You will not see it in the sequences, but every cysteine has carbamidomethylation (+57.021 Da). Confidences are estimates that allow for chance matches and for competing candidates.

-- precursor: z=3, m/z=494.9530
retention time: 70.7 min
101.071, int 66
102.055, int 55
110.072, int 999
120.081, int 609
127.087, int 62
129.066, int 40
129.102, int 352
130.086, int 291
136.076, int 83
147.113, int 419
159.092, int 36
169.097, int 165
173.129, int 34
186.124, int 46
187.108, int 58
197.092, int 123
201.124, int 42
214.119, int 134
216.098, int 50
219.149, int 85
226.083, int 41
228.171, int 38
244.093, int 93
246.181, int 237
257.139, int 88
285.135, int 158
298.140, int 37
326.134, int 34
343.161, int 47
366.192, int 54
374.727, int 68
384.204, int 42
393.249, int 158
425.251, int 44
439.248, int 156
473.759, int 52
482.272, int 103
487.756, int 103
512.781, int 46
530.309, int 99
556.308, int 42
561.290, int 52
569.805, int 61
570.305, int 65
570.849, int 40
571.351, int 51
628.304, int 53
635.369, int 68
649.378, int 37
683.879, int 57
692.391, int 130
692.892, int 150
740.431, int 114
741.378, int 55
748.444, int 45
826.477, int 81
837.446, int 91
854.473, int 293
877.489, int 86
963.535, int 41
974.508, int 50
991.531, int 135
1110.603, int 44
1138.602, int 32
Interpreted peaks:
- 110.072: immonium H
- 120.081: immonium F
- 147.113: y1
- 129.102: y1-H2O
- 130.086: y1-NH3
- 246.181: y2
- 393.249: y3
- 285.135: int. HF
- 692.892: y11^2 isotope
- 214.119: b2
- 692.391: y11^2
- 197.092: b2-NH3
- 530.309: y4
- 244.093: int. NE
- 257.139: int. HF-CO
- 635.369: y10^2
- 683.879: y11-NH3^2
- 102.055: immonium E
- 571.351: y9^2 isotope
- 216.098: int. NE-CO
- 343.161: b3
- 186.124: a2
- 384.204: int. HFV
- 226.083: int. NE-H2O
- 570.849: y9^2
- 228.171: y2-H2O
- 326.134: b3-NH3
Sequence: VNEVERLIHFVK
Conf.: firm, 99%
Mods: none
Molecular formula: C68H111N19O18
Monoisotopic mass: 1481.8354 Da
Precursor mass error: +1.2 ppm
Share of listed intensity explained: 63%
Backbone bonds with an ion: 7 of 11
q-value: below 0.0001
From protein: Amine oxidase [flavin-containing] B (Maob, Q8BW75)
Location: 82-93
Observed mass: 1481.837 Da
Stretches of unproven order: V4-I8

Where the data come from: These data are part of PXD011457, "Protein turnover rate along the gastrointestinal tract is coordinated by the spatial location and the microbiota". This sample is of Mus musculus origin. Sample conditions: fraction: SAX fraction pH 3. Proteolysis was carried out with trypsin. Ions fragmented via HCD.